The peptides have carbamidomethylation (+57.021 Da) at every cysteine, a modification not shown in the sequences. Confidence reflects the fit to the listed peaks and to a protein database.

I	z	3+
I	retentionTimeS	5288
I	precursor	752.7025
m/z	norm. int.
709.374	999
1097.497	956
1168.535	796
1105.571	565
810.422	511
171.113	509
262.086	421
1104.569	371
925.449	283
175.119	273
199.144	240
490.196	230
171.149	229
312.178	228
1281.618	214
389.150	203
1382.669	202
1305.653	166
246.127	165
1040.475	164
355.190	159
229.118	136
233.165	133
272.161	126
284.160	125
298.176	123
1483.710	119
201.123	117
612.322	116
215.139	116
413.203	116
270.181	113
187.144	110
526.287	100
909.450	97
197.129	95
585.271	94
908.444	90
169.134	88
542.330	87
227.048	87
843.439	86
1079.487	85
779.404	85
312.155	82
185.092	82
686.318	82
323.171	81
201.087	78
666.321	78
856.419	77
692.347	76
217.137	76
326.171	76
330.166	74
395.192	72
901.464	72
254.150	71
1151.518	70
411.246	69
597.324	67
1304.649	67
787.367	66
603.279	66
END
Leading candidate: AVTCIDLTTLAGDDTPSNVHR
Confidence in the match: confident
Modified residues: only the fixed ones
Chemical formula: C93H154N28O35S
Calculated monoisotopic mass: 2255.0852 Da
Precursor error: +0.2 ppm
Intensity explained: 66%
Bond coverage: 16 of 20
Residues whose order the peaks leave open: A1-V2, C4-I5, D6-L7, S17-N18
Peak identities:
709.374 y6
1097.497 y10
1168.535 y11
810.422 y7
171.113 b2
262.086 int. TC
925.449 y8
175.119 y1
490.196 int. TCID
312.178 y2
1281.618 y12
389.150 int. CID
1382.669 y13
1040.475 y9
355.190 y6 2+
229.118 int. ID
272.161 b3
1483.710 y14
201.123 int. VT
612.322 y5
215.139 int. LT
187.144 int. LT-CO
197.129 int. LT-H2O
1079.487 y10-H2O
312.155 int. DLT-H2O
185.092 int. PS
856.419 y16 2+
692.347 y6-NH3
330.166 int. DLT
254.150 b3-H2O
1151.518 y11-NH3
411.246 y3

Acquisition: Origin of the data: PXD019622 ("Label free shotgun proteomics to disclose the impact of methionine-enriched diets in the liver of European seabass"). The sample under study is from Dicentrarchus labrax. Sample conditions: material: liver; time: 85 days of feeding. The enzyme used for digestion was trypsin. Source instrument: Q Exactive.